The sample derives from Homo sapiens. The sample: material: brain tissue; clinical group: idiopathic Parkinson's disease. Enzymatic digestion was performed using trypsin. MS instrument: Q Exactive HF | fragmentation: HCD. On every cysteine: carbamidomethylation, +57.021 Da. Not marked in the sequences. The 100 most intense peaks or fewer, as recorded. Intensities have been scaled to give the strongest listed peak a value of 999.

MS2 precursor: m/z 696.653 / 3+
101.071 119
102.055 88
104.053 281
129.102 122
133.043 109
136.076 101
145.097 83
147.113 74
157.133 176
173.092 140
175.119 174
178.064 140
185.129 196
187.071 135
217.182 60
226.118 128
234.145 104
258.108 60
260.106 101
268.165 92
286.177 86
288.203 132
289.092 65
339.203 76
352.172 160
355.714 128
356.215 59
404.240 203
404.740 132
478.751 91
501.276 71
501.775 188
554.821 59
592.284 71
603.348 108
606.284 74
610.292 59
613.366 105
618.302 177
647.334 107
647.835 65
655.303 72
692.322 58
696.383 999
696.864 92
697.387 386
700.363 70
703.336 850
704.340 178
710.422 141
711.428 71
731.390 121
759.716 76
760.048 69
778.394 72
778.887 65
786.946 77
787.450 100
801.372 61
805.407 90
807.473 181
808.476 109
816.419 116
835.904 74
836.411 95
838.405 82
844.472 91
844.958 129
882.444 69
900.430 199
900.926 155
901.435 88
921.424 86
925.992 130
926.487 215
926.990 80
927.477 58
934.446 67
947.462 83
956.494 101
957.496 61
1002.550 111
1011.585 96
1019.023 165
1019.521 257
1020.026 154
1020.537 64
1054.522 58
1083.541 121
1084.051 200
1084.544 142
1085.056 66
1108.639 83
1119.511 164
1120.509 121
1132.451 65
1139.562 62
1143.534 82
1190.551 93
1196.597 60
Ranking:
1) CQEN(deam)GRWEAPQISCVPR, probable
Formula: C86H134N28O29S2 | Explained intensity: 15% | Backbone bonds with an ion: 7 of 16 | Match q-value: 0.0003 | Protein's organism: Homo sapiens | Residues whose order the peaks leave open: C1-Q2, G5-A9, P10-Q11, S13-P16
Peak labels:
y15 2+	900.43
y5	618.30
y1	175.12
y15 2+ isotope	900.93
y6	731.39
Q immonium	101.07
a1	133.04
y8	956.49
y14 2+ isotope	836.41
y8 2+	478.75
y15 2+ 2nd isotope	901.44
E immonium	102.06
y14 2+	835.90
y13 2+	778.39
b9	1132.45
b2	289.09
y10-NH3	1139.56
y8 isotope	957.50